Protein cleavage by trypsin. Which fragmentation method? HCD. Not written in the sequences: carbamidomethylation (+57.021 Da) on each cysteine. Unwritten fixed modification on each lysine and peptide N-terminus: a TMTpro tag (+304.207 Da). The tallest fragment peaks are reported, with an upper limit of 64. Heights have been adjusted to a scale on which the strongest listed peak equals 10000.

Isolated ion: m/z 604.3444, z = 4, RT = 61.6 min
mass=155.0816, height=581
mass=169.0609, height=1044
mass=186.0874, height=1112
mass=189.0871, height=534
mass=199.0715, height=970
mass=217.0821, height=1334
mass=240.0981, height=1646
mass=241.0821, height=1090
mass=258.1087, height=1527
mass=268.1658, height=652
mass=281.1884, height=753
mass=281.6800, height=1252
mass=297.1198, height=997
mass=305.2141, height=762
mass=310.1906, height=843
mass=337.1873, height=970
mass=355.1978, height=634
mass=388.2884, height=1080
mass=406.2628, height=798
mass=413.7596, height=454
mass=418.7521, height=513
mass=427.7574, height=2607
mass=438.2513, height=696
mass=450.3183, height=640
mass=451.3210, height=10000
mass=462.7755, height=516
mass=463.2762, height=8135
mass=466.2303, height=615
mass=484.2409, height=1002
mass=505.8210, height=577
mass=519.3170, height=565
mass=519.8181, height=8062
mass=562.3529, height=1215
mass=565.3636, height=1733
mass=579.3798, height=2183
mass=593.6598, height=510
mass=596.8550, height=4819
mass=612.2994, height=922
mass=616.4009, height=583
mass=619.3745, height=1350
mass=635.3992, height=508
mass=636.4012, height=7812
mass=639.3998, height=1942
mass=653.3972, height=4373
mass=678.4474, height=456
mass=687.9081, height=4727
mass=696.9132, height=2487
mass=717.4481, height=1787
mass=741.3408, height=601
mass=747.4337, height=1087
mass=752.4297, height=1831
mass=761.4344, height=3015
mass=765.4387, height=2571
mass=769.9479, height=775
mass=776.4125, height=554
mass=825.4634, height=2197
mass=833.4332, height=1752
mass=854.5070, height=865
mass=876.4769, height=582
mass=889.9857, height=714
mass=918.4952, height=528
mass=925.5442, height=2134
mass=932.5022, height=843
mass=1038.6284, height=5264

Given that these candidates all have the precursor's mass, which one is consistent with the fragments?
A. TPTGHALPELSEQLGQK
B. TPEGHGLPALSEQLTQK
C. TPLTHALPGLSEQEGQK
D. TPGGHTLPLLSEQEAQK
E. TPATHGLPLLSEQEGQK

TPLTHALPGLSEQEGQK, listed as C.

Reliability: secure, 99%
Assignments:
* 155.0816 = internal-PG
* 186.0874 = internal-GQ
* 189.0871 = internal-SE-CO
* 199.0715 = internal-SE-H2O
* 217.0821 = internal-SE
* 240.0981 = internal-EQ-H2O
* 258.1087 = internal-EQ
* 268.1658 = internal-LPG
* 281.6800 = y2-NH3^2+
* 305.2141 = tag ion
* 310.1906 = y3-NH3^2+
* 355.1978 = internal-PGLS
* 406.2628 = b1
* 418.7521 = b5-H2O^2+
* 427.7574 = b5^2+
* 438.2513 = y5-H2O^2+
* 451.3210 = y1
* 463.2762 = b6^2+
* 484.2409 = internal-PGLSE
* 519.8181 = b7^2+
* 562.3529 = y2-NH3
* 579.3798 = y2
* 596.8550 = b9^2+
* 612.2994 = internal-PGLSEQ
* 616.4009 = b3
* 619.3745 = y3-NH3
* 636.4012 = y3
* 653.3972 = b10^2+
* 687.9081 = b11-H2O^2+
* 696.9132 = b11^2+
* 717.4481 = b4
* 747.4337 = y4-H2O
* 752.4297 = b12-H2O^2+
* 761.4344 = b12^2+
* 765.4387 = y4
* 825.4634 = b13^2+
* 854.5070 = b5
* 876.4769 = y5-NH3
* 889.9857 = b14^2+
* 918.4952 = b15^2+
* 925.5442 = b6
* 1038.6284 = b7